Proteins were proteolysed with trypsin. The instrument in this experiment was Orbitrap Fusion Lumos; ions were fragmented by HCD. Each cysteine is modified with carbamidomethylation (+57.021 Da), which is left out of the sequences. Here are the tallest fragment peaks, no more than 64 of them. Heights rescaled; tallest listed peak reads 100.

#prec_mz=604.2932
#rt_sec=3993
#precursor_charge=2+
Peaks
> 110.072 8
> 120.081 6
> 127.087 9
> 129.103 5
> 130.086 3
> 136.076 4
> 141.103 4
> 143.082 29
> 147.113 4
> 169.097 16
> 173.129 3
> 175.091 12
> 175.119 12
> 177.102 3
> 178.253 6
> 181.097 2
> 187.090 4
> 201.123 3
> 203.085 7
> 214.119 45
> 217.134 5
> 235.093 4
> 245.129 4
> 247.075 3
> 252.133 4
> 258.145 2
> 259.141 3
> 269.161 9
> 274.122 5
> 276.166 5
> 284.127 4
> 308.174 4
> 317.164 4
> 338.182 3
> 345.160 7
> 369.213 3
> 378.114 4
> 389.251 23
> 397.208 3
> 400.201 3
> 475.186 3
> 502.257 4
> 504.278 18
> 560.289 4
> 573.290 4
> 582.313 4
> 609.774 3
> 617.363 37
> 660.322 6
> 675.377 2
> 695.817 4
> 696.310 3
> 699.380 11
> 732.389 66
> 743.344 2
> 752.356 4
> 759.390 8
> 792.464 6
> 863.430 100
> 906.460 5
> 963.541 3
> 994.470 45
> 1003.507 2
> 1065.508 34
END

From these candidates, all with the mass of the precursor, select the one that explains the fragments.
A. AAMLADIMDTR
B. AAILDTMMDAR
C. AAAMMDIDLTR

Answer: C

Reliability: 0.99
Labelled peaks: b2+ at 143.08; int. AM-CO at 175.09; y1+ at 175.12; int. AM at 203.09; b3+ at 214.12; int. MD at 247.08; y2-NH3+ at 259.14; int. AAM at 274.12; y2+ at 276.17; a4+ at 317.16; b4+ at 345.16; int. MMD at 378.11; y3+ at 389.25; int. MDID at 475.19; y4+ at 504.28; y5+ at 617.36; y6+ at 732.39; y7+ at 863.43; y8+ at 994.47; y9+ at 1065.51